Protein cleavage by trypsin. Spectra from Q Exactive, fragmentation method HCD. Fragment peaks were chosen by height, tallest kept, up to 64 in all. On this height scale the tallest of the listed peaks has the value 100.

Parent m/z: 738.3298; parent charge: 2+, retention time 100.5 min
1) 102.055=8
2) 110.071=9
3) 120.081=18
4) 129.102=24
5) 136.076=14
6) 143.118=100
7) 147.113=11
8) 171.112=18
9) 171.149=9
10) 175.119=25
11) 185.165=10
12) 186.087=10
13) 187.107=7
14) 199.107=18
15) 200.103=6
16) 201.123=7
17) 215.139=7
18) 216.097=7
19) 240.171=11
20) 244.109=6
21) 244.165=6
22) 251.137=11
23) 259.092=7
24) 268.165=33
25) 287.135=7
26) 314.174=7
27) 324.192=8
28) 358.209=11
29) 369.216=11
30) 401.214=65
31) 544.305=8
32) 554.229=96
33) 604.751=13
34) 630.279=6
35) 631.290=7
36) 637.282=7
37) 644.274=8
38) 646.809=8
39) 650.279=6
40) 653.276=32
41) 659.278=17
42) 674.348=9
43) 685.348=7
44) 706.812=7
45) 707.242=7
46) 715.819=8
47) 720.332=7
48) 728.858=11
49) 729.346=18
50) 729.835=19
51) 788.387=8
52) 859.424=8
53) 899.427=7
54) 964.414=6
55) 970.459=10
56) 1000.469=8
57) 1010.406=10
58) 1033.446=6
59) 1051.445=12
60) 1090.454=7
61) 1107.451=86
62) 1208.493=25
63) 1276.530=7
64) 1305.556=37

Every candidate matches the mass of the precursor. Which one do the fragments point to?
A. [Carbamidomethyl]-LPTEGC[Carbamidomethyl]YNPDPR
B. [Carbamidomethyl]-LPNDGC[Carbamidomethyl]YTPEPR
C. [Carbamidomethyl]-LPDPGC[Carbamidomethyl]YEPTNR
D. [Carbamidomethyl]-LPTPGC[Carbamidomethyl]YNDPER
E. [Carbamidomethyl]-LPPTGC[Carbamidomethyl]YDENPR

Option D, [Carbamidomethyl]-LPTPGC[Carbamidomethyl]YNDPER. Matched b and y ions by option: 10 for A, 8 for B, 7 for C, 13 for D and 10 for E.

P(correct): 0.85
Fragment matches: 102.06 E immonium, 136.08 Y immonium, 143.12 a1, 171.11 b1, 175.12 y1, 199.11 int(PT), 240.17 a2, 268.17 b2, 287.14 y2-NH3, 369.22 b3, 401.21 y3, 554.23 y9++, 604.75 y10++, 630.28 y5, 644.27 y11-H2O++, 653.28 y11++, 707.24 int(PGC[Carbamidomethyl]YND), 1010.41 y8, 1107.45 y9, 1208.49 y10, 1305.56 y11